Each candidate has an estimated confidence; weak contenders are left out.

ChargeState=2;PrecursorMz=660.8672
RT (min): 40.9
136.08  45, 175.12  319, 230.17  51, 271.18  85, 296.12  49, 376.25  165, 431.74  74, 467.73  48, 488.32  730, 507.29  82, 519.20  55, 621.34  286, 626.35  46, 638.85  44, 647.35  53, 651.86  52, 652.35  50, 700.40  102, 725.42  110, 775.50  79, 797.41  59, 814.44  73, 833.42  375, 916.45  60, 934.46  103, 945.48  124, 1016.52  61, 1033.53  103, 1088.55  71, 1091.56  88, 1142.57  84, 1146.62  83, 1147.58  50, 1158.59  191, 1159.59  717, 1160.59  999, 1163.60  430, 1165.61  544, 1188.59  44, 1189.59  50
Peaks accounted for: {"y(1) +R": 175.12, "y(4) +TVL": 488.32, "y(6) +PD": 700.40, "y(7) +N": 814.44, "y(8) +M": 945.48, "b(1) +(+304.21)-A": 376.25, "b(2) +M": 507.29, "b(3) +N": 621.34, "b(5) +PD": 833.42, "b(6) +T": 934.46, "b(7) +V": 1033.53, "b(8) +L": 1146.62, "y(2)-NH3": 271.18, "y(7)-NH3": 797.41, "b(6)-H2O": 916.45, "prec-H2O++": 651.86, "prec-NH3++": 652.35}
Top candidate: (+304.21)-AMNPDTVLR
Confidence: 99%
PTMs: a TMTpro tag on the N-terminus | Explained intensity: 42% | Backbone bonds with an ion: 7 of 8 | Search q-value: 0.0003 | Protein's organism: Mus musculus | Observed mass: 1319.720 Da | Specificity: one end was not made by the enzyme | Residues whose order the peaks leave open: P4-D5

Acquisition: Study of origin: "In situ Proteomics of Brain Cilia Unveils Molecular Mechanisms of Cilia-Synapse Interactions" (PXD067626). The sample derives from Mus musculus. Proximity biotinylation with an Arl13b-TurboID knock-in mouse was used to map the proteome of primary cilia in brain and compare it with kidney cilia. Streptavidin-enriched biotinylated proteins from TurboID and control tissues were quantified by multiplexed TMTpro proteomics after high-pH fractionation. Streptavidin bead enrichment of biotinylated proteins, on-bead trypsin digestion, TMTpro labelling, pooling, high-pH reversed-phase fractionation (6 or 12 fractions); nanoLC on Accucore C18 with FAIMS on Orbitrap Exploris 480 or Ascend, HCD MS2. The sample: extract: streptavidin-enriched biotinylated proteins; fraction: fraction 5. The enzyme used for digestion was trypsin. The peptide ions were fragmented by HCD.